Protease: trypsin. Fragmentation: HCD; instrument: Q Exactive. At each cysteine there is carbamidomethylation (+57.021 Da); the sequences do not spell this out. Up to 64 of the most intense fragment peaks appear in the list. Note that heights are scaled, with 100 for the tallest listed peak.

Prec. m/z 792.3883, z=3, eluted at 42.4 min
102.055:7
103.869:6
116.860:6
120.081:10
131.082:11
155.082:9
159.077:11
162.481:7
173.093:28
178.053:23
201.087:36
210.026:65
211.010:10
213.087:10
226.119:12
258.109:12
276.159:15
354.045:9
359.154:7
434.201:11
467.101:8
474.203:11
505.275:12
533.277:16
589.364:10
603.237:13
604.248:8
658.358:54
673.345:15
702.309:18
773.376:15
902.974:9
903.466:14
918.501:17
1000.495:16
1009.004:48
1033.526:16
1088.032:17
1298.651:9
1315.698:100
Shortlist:
* AEGTPDFNEVPGKDSNQSILTR (0.90)
Mods: none
Calculated monoisotopic mass: 2374.1401 Da
Mass error: +1.3 ppm
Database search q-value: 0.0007
Residues the ladder does not order: A1-E2, P5-D6, F7-V10, P11-K13, S15-Q17, S18-R22
Fragment annotation: 589.364 [y5], 918.501 [y8 +SNQ], 1033.526 [y9 +D], 1315.698 [y12 +PGK], 658.358 [y12(2+)], 902.974 [y16(2+)], 1009.004 [y18(2+) +PD], 1088.032 [y20(2+) +GT], 201.087 [b2 +AE], 258.109 [b3 +G], 359.154 [b4 +T], 1000.495 [y18-NH3(2+)], 173.093 [a2], 131.082 [int(GT-CO)], 155.082 [int(PG)], 159.077 [int(GT)], 213.087 [int(PD)], 474.203 [int(PDFN)], 702.309 [int(PDFNEV)], 102.055 [imm(E)], 120.081 [imm(F)]